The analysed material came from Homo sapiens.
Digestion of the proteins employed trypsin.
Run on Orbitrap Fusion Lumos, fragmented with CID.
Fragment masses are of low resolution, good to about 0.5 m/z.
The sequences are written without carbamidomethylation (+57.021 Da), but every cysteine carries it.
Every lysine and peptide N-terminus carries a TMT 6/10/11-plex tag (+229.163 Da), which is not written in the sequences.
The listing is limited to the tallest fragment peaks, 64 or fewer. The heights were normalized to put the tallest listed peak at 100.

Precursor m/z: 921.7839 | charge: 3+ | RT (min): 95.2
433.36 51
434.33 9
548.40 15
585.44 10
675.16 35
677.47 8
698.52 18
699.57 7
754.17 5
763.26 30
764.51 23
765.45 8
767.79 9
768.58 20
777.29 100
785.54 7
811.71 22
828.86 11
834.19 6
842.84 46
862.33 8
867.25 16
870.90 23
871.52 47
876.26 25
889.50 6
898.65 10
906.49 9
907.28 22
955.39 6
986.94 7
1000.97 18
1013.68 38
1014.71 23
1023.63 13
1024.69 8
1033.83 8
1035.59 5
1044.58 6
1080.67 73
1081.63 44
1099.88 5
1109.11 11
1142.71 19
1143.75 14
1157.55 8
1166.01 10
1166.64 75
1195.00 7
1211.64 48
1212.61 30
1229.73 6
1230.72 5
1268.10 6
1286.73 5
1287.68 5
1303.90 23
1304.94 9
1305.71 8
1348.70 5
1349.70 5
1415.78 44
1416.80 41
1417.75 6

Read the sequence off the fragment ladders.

The precursor at m/z 921.7839 with charge 3+ has a neutral mass of 2762.330 Da.

y ladder, starting at 19.018 for water plus a proton, read from the C-terminus:
y2 433.36: +414.34 = a gap that fits G + K(+229.16) (order open)
y3 548.40: +115.04 = D
y4 677.47: +129.07 = E
y5 764.51: +87.04 = S
y7 1023.63: +259.12 = a gap that fits C(+57.02) + V, or M + Q (order open)
y8 1080.67: +57.04 = G
y9 1211.64: +130.97 = M
y10 1348.70: +137.06 = H
Subtract the last y ion from the whole peptide (MH+): 1414.64 = an unread stretch

b-ion ladder, read starting at the N-terminus, from a single proton (1.007):
b ion 585.44: +584.43 = an unread stretch
b ion 698.52: +113.08 = L/I
b ion 785.54: +87.02 = S
b ion 898.65: +113.11 = L/I
b ion 1013.68: +115.03 = D
b ion 1142.71: +129.03 = E
b ion 1229.73: +87.02 = S
b ion 1286.73: +57.00 = G
b ion 1415.78: +129.05 = E

From these steps alone: <gap 584.43>LSLDESGEHMG<gap 259.12>SED<gap 414.34>. L stands for leucine or isoleucine, which have the same mass.

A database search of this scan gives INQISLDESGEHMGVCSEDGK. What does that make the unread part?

The gap of 584.43 is [+229.1629]-INQ, calculated 584.349.
The gap of 259.12 is VC[+57.0215], calculated 259.099.
The gap of 414.34 is GK[+229.1629], calculated 414.279.
Total: 2762.326 Da calculated, 2762.330 Da from the precursor.

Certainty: confident
Assigned peaks: 433.36 is y2 | 434.33 is y2 isotope | 548.40 is y3 | 585.44 is b3 | 675.16 is y10^2+ | 677.47 is y4 | 698.52 is b4 | 764.51 is y5 | 765.45 is y5 isotope | 767.79 is y12^2+ or b12-H2O^2+ | 777.29 is b12^2+ | 785.54 is b5 | 811.71 is y13^2+ | 842.84 is b13^2+ | 870.90 is b14^2+ | 876.26 is y14^2+ | 898.65 is b6 | 906.49 is y6-H2O | 1000.97 is b16^2+ | 1013.68 is b7 | 1014.71 is b7 isotope | 1023.63 is y7 | 1024.69 is y7 isotope | 1033.83 is y17^2+ | 1080.67 is y8 | 1081.63 is y8 isotope | 1142.71 is b8 | 1143.75 is b8 isotope | 1166.01 is b19^2+ | 1211.64 is y9 | 1212.61 is y9 isotope | 1229.73 is b9 | 1230.72 is b9 isotope | 1286.73 is b10 | 1287.68 is b10 isotope | 1348.70 is y10 | 1349.70 is y10 isotope | 1415.78 is b11 | 1416.80 is b11 isotope